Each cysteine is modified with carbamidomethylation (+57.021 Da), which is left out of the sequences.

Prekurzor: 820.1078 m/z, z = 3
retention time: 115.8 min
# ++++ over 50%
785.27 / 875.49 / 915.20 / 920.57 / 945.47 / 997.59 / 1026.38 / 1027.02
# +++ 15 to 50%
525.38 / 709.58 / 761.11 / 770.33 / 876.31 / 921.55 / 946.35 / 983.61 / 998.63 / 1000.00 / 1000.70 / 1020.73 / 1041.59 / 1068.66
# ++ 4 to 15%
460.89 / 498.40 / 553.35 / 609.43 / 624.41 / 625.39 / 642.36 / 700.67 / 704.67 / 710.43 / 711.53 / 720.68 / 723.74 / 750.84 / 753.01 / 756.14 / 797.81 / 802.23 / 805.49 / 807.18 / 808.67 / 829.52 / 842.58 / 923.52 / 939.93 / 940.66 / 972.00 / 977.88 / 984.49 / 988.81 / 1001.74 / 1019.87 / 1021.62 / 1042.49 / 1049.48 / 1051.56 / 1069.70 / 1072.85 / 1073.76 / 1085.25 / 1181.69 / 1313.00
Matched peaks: -
Possible peptides: no reliable match

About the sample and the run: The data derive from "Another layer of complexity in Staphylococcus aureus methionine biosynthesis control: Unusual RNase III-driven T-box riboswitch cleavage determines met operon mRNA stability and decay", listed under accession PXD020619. Species of origin: Staphylococcus aureus subsp. aureus str. Newman. Protein cleavage by trypsin. Peptide fragmentation: CID. MS2 resolution: low (0.5 m/z tolerance).